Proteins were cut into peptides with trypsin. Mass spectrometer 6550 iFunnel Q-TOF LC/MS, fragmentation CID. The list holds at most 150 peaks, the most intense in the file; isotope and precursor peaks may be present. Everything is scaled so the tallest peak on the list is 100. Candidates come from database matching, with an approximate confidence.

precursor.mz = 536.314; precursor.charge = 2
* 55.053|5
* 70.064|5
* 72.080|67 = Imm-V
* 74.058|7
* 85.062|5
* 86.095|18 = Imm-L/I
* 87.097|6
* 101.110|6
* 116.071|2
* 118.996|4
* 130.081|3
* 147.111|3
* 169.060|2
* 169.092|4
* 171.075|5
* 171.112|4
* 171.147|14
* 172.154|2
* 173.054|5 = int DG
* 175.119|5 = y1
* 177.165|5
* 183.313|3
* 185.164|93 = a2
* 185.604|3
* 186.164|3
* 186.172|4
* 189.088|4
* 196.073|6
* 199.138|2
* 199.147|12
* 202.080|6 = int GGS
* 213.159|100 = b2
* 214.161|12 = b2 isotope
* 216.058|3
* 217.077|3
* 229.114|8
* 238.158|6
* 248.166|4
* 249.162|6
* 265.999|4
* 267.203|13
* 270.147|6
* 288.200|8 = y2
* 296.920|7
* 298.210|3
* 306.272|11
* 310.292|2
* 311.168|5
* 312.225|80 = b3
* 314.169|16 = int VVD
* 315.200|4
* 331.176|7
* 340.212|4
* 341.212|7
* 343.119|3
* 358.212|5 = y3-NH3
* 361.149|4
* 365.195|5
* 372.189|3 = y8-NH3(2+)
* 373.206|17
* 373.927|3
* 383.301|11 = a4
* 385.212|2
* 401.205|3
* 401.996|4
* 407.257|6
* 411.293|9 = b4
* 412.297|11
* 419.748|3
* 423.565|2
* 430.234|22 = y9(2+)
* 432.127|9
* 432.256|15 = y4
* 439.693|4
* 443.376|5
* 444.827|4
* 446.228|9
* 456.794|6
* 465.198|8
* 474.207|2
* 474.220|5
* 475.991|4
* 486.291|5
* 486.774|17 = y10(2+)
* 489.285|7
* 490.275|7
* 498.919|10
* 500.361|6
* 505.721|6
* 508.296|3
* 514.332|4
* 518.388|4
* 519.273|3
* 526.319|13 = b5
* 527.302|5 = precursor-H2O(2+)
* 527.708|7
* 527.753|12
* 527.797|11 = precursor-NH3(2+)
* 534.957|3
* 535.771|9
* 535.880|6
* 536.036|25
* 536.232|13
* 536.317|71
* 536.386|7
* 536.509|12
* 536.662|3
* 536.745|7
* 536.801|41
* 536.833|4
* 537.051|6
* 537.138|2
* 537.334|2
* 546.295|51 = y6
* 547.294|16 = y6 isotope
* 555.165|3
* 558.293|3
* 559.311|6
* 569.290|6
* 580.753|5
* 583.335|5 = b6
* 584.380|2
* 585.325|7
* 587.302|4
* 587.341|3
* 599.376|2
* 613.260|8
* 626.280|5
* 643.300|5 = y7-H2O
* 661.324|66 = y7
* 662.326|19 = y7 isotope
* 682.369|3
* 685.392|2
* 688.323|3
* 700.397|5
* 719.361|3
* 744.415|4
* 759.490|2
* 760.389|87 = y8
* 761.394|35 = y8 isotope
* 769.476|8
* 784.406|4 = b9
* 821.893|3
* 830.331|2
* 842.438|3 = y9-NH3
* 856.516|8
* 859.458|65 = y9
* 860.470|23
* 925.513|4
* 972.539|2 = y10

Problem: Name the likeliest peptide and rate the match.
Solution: VLVVDGGGSLR [99%]